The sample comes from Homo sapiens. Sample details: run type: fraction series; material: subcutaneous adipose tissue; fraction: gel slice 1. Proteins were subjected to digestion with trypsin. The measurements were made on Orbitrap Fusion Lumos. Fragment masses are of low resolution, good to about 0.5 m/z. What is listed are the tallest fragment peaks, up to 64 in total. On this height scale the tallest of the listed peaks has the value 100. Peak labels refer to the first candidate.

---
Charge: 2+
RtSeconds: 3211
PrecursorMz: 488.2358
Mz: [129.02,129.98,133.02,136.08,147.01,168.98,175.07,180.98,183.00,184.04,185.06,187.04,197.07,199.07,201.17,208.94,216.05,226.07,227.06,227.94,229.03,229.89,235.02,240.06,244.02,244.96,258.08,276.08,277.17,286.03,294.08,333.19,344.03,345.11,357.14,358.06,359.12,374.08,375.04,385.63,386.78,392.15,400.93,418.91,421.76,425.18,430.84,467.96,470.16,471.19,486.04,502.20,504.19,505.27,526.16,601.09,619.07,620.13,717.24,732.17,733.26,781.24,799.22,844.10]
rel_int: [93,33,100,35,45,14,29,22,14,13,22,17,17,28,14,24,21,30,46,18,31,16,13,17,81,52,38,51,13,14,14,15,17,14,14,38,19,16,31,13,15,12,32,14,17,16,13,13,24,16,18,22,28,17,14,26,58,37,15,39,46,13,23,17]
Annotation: 147.01 y1 +K | 276.08 y2 +E | 375.04 y3 +V | 504.19 y4 +E | 619.07 y5 +D | 732.17 y6 +L | 430.84 y7^2 +Q | 244.02 b2 +DQ | 601.09 b5 +LDE | 129.02 y1-18 | 216.05 a2 | 357.14 b3 or y3-18
Call: DQLDEVEK
Match confidence: 0.99
PTMs: none
Matched intensity: 30%
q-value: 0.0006
From protein: Intersectin-1 (ITSN1, Q15811)
Protein's organism: Homo sapiens
Measured neutral mass: 974.457 Da